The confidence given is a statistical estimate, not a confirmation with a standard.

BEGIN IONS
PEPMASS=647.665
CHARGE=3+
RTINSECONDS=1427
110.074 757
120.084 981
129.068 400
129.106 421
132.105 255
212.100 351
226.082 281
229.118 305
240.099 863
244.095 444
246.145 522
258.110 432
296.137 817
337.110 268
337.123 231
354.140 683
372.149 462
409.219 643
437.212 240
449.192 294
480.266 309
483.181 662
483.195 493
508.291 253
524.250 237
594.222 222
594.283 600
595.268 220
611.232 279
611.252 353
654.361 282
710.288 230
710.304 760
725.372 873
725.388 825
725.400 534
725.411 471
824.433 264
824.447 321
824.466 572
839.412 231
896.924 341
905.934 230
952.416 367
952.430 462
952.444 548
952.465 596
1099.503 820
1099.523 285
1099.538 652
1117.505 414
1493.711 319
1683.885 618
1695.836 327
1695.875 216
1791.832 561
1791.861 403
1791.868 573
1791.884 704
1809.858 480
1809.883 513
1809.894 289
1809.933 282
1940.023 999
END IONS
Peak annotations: 240.099 b2-H2O+ | 296.137 int ASH | 710.304 b6-H2O+ | 110.074 H immonium | 1791.884 b16-H2O+ | 354.140 b3-H2O+ | 483.181 b4-H2O+ | 409.219 int ASHI | 1683.885 y15+ | 824.466 y8+ | 952.444 b8-H2O+ | 725.400 y7+ | 246.145 y2+ | 1809.883 b16+ | 372.149 b3+ | 258.110 b2+ | 1117.505 b9+ | 896.924 b16-NH3++ | 1695.836 b15+ | 1493.711 b13-H2O+ | 229.118 y2-NH3+ | 1099.523 b9-H2O+ | 654.361 y6+ | 611.232 b5-H2O+ | 839.412 b15-H2O++
Top hit: EQNEQVKNFVASHIANI
Confidence: 90%
Mods: none
Chemical formula: C84H133N25O28
Monoisotopic mass: 1939.9752 Da
Explained intensity: 43%
Bond coverage: 7 of 16
Protein: Apolipoprotein B-100 (APOB, P04114)
Observed mass: 1939.973 Da
Order not fixed by the main ion series: E1-Q2, E4-F9, S12-A15

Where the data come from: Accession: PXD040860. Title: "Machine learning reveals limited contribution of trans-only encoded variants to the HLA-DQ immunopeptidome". The sample was obtained from Homo sapiens. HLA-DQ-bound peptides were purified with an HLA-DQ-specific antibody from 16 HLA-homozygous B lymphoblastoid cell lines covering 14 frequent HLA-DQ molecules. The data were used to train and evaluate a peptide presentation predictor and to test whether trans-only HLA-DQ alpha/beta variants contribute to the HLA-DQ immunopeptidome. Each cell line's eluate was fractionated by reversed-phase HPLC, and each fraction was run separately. The sample: run type: fraction series; strain: IHW09072; material: HLA-homozygous B lymphoblastoid cells; medium: RPMI with 15% fetal bovine serum and sodium pyruvate; extract: HLA-DQ-bound peptides (SPVL3 antibody affinity eluate); fraction: RP-HPLC fraction 23. No protease was added before measurement. Instrument: TripleTOF 5600.